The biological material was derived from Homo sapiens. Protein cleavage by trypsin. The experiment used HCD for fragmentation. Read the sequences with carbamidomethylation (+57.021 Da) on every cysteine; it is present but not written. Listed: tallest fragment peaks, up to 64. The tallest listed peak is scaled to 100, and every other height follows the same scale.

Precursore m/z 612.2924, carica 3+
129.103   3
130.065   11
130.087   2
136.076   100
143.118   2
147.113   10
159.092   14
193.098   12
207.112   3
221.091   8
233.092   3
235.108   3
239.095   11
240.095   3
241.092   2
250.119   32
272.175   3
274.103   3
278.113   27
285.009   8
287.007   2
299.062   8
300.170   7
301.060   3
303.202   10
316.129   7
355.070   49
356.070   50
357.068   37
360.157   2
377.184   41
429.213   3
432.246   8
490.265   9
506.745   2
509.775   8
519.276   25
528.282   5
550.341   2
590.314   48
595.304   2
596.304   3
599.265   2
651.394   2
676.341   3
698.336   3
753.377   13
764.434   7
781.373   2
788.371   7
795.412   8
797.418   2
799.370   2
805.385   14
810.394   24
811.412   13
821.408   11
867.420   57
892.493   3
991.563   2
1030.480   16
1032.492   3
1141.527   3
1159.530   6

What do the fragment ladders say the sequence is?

A neutral mass of 1833.855 Da follows from the precursor at m/z 612.2924 with charge 3+.

y ions read from the C-terminal end; the starting point is water plus a proton (19.018):
y1 147.113: +128.095 = K
y(n) 303.202: +156.089 = a mass that would fit R, or G + V
y(n) 432.246: +129.044 = E
y(n) 519.276: +87.030 = S
y(n) 590.314: +71.038 = A
y(n) 753.377: +163.063 = Y
y(n) 810.394: +57.017 = G
y(n) 867.420: +57.026 = G
y(n) 1030.480: +163.060 = Y
y(n) 1159.530: +129.050 = E
What remains between the final y ion and the whole peptide (MH+)? 675.33 = a gap (residues unknown)

b ladder (N-terminus first), start = proton (1.007):
b2 278.113: +277.106 = a mass that would fit N + Y
b3 377.184: +99.071 = V
b4 490.265: +113.081 = L/I
b5 676.341: +186.076 = W
b6 805.385: +129.044 = E

Putting the steps together: [gap 277.106]VLWEYGGYASE[gap 156.089]K. This is not a full sequence. L is written for L/I.

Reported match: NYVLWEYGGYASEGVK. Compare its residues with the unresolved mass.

277.106 Da is NY, whose residues add up to 277.106.
156.089 Da is GV, whose residues add up to 156.090.
Whole peptide: calculated 1833.857 Da, measured 1833.855.

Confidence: 0.99
Peak annotations: [(147.113, "y1+"), (303.202, "y3+"), (432.246, "y4+"), (519.276, "y5+"), (590.314, "y6+"), (753.377, "y7+"), (810.394, "y8+"), (867.420, "y9+"), (1030.480, "y10+"), (1159.530, "y11+"), (278.113, "b2+"), (377.184, "b3+"), (490.265, "b4+"), (676.341, "b5+"), (805.385, "b6+"), (129.103, "y1-H2O+"), (130.087, "y1-NH3+"), (506.745, "y10-H2O++"), (1141.527, "y11-H2O+"), (360.157, "b3-NH3+"), (250.119, "a2+"), (193.098, "int. YG-CO"), (207.112, "int. YA-CO"), (221.091, "int. YG"), (235.108, "int. YA"), (272.175, "int. LW-CO"), (274.103, "int. SEG"), (300.170, "int. LW"), (316.129, "int. WE"), (429.213, "int. LWE"), (528.282, "int. VLWE"), (136.076, "imm Y"), (159.092, "imm W")]